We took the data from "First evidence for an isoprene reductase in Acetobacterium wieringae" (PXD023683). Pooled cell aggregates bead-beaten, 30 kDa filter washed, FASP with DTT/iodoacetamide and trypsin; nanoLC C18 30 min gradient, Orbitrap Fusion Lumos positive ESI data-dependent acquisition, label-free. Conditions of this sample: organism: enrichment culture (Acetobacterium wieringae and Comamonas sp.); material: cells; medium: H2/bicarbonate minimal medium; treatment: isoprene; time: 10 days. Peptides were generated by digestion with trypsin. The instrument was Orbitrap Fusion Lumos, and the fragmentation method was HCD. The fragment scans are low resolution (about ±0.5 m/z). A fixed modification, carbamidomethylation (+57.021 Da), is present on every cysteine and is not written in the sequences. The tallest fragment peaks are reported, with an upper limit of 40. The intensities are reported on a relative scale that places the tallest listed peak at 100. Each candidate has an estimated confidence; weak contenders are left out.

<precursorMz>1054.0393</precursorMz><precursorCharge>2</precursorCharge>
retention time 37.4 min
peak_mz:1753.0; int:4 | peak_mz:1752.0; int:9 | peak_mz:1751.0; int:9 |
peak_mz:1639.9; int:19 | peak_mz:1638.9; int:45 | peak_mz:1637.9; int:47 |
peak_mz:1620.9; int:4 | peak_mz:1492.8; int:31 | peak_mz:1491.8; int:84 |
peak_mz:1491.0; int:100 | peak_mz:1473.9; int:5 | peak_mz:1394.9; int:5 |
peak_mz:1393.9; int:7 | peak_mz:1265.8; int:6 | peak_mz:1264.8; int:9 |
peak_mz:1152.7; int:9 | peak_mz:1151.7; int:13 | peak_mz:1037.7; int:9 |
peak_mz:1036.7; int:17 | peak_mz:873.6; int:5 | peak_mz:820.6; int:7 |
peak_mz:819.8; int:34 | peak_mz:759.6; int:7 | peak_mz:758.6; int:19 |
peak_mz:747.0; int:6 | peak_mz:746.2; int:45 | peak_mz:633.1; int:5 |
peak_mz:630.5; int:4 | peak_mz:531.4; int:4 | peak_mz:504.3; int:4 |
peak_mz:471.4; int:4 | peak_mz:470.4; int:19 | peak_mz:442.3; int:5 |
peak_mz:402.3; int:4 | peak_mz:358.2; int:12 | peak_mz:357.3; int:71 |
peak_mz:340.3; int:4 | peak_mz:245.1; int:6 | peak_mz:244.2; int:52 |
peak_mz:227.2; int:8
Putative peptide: DQLIFPEIDYDKVEQVR
Match probability: 0.99
Lower-ranked matches: none close
PTMs: none
Theoretical neutral mass: 2106.0633 Da
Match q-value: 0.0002
Fragment annotation: 227.2 -> b2-17, 244.2 -> b2, 340.3 -> b3-17, 357.3 -> b3, 358.2 -> b3 13C, 402.3 -> y3, 442.3 -> a4, 470.4 -> b4, 471.4 -> b4 13C, 531.4 -> y4, 630.5 -> y5, 633.1 -> y10(2+), 746.2 -> y12(2+), 758.6 -> y6, 759.6 -> y6 13C, 819.8 -> y13(2+), 873.6 -> y7, 1036.7 -> y8, 1037.7 -> y8 13C, 1151.7 -> y9, 1152.7 -> y9 13C, 1264.8 -> y10, 1265.8 -> y10 13C, 1393.9 -> y11, 1394.9 -> y11 13C, 1473.9 -> y12-17, 1491.0 -> y12, 1491.8 -> y12 13C, 1620.9 -> y13-17, 1637.9 -> y13, 1638.9 -> y13 13C, 1751.0 -> y14, 1752.0 -> y14 13C